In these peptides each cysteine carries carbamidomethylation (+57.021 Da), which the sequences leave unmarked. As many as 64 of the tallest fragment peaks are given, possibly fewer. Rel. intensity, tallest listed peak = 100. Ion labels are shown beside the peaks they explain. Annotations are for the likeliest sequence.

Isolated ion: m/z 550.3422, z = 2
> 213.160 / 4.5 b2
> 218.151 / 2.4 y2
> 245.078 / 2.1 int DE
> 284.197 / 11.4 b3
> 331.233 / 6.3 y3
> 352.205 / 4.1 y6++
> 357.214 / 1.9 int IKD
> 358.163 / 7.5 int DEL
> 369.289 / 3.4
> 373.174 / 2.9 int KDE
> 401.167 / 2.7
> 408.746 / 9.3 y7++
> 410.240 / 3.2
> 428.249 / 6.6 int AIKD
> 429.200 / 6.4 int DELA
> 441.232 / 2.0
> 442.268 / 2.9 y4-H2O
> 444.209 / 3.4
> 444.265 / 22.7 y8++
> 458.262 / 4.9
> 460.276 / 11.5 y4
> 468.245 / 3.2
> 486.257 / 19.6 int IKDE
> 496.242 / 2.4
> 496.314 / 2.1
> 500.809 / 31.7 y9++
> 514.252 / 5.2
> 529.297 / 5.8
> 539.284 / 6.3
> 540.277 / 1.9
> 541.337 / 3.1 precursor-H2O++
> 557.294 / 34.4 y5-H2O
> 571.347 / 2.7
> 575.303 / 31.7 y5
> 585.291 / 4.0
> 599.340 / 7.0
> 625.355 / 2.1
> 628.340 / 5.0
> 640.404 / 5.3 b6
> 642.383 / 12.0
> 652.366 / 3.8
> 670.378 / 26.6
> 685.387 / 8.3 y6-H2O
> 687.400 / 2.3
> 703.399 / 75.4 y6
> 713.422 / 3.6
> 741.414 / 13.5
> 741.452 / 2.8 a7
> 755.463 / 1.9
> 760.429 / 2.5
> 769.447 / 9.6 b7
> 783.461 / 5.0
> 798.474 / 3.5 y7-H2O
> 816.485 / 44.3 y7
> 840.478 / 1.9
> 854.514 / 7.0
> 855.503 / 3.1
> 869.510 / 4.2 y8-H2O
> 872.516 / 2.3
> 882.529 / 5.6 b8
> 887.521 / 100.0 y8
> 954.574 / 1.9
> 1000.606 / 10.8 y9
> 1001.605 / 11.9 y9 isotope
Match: VLAIKDELAK
Assignment confidence: almost certain
Other contenders: none
Mods: none; Theoretical neutral mass: 1098.6649 Da; Precursor error: +4.5 ppm

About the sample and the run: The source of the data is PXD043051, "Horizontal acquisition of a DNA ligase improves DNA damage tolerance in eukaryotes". The analysed material came from Adineta vaga. Conditions of this sample: material: whole animal soluble protein extract. The digest was prepared with trypsin. Mass spectrometer used: timsTOF Pro.